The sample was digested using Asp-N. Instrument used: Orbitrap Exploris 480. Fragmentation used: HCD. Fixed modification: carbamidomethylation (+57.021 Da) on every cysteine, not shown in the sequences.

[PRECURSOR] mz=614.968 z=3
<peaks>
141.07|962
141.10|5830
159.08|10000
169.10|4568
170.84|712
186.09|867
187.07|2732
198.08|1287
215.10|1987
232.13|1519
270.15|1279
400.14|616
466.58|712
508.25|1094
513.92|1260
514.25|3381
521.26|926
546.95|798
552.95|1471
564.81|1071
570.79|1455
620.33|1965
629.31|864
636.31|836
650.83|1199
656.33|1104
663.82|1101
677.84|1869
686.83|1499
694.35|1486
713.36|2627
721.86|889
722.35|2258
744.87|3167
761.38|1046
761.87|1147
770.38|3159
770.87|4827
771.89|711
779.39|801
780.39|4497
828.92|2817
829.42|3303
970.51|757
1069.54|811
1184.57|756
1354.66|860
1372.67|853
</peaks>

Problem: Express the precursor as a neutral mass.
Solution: From (m/z − 1.00728) × 3 we get 1841.882 Da.

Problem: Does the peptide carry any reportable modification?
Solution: No, there is none to report.

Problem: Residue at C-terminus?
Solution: V, that is, valine.

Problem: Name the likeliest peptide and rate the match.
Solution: DAPATSGDNNRKVVDANV
P(correct): 0.99

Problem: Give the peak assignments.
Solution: 141.10 = internal AP-CO | 159.08 = a2 | 169.10 = internal AP | 186.09 = internal AN | 187.07 = b2 | 215.10 = y2-NH3 | 232.13 = y2 | 270.15 = internal PAT | 552.95 = y16+++ | 564.81 = y10++ | 650.83 = y12++ | 663.82 = b13++ | 694.35 = y13++ | 713.36 = b14++ | 744.87 = y14++ | 761.87 = b15-H2O++ | 770.87 = b15++ | 771.89 = y15-NH3++ | 780.39 = y15++ | 828.92 = y16++ | 829.42 = y16++ isotope